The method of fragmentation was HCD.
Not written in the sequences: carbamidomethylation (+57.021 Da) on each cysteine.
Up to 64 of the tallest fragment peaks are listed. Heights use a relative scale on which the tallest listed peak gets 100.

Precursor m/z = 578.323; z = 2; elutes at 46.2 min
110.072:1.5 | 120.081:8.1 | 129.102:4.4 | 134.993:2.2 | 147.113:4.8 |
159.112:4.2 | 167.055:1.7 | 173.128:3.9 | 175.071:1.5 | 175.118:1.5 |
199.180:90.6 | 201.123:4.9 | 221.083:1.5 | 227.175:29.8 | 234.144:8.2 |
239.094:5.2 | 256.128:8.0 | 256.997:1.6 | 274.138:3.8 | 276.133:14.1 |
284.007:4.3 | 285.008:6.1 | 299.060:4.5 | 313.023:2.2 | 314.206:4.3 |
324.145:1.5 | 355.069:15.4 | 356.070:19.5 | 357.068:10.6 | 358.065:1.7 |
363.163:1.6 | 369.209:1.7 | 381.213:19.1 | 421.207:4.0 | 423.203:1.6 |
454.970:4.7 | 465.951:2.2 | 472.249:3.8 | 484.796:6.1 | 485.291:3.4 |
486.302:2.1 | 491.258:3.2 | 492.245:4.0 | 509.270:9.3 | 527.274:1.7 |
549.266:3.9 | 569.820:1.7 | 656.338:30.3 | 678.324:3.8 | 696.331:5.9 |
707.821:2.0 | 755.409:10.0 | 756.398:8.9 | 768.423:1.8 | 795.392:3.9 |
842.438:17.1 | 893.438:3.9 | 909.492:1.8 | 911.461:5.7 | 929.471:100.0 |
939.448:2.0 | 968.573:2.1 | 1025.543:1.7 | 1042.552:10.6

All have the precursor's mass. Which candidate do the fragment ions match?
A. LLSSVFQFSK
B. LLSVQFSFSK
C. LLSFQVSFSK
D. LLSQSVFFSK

A: LLSSVFQFSK. Ion types: b and y; matched: 11 for A, 8 for B, 8 for C and 8 for D.

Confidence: very strong, 99%
Fragment ions:
120.081	Imm-F
129.102	y1-H2O
147.113	y1
173.128	LS-CO internal
175.071	SS internal
199.180	a2
201.123	LS internal
227.175	b2
234.144	y2
256.128	SSV-H2O internal
274.138	SSV internal
276.133	FQ internal
314.206	b3
363.163	QFS internal
381.213	y3
421.207	SSVF internal
423.203	FQF internal
491.258	y4-H2O
492.245	y4-NH3
509.270	y4
656.338	y5
755.409	y6
842.438	y7
911.461	y8-H2O
929.471	y8
1042.552	y9